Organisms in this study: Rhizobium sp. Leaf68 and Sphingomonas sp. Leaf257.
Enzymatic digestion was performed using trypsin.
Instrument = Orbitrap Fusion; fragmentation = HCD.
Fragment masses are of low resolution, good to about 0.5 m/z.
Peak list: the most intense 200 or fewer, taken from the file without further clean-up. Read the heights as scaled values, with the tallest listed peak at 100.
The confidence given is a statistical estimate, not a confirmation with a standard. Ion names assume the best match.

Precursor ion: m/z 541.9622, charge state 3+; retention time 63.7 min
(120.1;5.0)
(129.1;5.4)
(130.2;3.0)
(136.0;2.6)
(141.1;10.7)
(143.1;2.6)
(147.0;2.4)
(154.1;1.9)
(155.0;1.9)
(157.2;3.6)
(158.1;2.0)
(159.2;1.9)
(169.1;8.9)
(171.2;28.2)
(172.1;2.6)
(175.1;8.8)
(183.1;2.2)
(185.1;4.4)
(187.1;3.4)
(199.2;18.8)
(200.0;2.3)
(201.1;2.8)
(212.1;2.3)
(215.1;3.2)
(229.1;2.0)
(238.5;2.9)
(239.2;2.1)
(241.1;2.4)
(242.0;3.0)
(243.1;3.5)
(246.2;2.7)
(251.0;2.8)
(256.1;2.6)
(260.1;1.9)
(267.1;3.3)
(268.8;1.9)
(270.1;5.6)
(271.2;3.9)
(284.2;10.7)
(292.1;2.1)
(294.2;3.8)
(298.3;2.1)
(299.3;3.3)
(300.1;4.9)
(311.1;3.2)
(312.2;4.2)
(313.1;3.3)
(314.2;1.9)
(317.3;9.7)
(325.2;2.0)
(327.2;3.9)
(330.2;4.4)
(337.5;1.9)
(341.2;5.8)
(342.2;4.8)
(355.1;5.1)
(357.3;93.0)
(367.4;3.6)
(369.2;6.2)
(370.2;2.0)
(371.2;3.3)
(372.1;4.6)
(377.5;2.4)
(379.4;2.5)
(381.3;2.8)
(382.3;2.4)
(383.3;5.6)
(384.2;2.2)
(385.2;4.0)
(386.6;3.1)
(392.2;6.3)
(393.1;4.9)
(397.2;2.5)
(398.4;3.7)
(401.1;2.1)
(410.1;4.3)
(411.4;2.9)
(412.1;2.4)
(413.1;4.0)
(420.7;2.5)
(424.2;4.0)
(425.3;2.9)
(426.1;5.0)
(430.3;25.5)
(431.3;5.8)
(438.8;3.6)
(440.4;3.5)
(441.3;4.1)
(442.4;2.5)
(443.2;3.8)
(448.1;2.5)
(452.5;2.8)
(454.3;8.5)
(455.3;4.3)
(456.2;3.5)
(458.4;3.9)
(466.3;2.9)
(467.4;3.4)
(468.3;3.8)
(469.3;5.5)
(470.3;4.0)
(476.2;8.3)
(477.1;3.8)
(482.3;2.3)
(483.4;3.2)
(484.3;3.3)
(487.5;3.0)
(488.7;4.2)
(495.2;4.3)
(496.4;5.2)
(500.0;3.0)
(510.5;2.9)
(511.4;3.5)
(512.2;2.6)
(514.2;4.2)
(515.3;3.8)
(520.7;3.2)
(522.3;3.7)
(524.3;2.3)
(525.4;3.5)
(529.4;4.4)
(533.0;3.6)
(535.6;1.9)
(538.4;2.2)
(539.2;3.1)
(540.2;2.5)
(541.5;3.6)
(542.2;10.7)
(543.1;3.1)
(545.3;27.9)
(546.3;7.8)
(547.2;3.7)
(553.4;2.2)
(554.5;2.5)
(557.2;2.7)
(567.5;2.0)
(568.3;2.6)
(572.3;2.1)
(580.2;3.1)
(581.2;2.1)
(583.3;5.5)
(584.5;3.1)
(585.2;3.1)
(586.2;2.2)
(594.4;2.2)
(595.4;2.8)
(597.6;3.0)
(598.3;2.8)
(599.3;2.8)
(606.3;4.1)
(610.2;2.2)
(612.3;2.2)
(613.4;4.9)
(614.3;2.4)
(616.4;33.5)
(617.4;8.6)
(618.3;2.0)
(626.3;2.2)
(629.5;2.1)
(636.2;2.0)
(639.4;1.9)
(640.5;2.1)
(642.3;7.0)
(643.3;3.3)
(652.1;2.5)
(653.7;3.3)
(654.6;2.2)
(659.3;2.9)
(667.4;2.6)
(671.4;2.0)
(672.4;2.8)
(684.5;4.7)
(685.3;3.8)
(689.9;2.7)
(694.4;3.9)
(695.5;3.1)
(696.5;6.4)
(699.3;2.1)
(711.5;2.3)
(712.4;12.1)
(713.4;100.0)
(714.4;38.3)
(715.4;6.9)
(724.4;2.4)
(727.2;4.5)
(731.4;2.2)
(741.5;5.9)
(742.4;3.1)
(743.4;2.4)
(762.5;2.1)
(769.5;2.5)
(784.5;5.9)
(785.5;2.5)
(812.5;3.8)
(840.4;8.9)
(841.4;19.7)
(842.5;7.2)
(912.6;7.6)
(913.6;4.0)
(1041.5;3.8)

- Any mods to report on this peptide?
  No.

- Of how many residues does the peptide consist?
  17 residues long.

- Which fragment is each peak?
  y1 +R 175.1 | y2 +A 246.2 | y3 +A 317.3 | y4 +L 430.3 | y5 +D 545.3 | y6 +A 616.4 | y7 +P 713.4 | y7++ 357.3 | y8 +A 784.5 | y9 +G 841.4 | y11 +EA 1041.5 | b2 +VV 199.2 | b5 +AAL 454.3 | b7 +EE 712.4 | b9 +AG 840.4 | a2 171.2 | y4 13C 431.3 | y5 13C 546.3 | y6 13C 617.4 | y7 13C 714.4 | y8 13C 785.5 | y9 13C 842.5

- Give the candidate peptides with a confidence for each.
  {"VVAALEEAGAPADLAAR": "99%"}